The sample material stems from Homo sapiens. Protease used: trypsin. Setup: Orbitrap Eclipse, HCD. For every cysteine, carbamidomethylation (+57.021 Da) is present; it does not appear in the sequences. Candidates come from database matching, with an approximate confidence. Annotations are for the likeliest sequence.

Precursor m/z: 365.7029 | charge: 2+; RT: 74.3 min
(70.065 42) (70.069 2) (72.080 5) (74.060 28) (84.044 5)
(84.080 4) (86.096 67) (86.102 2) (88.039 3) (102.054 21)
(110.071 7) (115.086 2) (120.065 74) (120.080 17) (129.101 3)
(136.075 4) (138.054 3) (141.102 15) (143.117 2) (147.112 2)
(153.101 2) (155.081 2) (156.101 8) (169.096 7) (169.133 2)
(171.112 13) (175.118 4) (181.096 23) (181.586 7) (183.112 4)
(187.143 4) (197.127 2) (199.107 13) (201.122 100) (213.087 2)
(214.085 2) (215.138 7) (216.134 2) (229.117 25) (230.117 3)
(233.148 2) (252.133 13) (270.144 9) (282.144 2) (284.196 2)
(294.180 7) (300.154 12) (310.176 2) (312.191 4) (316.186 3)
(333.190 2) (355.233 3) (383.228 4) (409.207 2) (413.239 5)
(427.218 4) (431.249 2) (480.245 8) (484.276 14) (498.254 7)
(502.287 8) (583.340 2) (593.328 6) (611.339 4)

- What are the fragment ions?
  a2 at 201.122, y1 at 120.065, L/I immonium at 86.096, P immonium at 70.065, T immonium at 74.060, b2 at 229.117, int. PT-H2O at 181.096, y1-H2O at 102.054, int. AP-CO at 141.102, y5-H2O at 484.276, int. PT-CO at 171.112, int. PT at 199.107, int. APT-H2O at 252.133, b3 at 300.154, int. APT at 270.144, b5-H2O at 480.245, y5 at 502.287, int. PTL-H2O at 294.180, b5 at 498.254, int. AP at 169.096, y2-H2O at 215.138, b6-H2O at 593.328, y4-H2O at 413.239, int. PTL at 312.191, b6 at 611.339, int. IAPT at 383.228, a1 at 88.039, y3-H2O at 316.186, y4 at 431.249, y2 at 233.148, b3-H2O at 282.144, a6 at 583.340

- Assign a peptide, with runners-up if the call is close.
  DIAPTLT (prob. 0.85)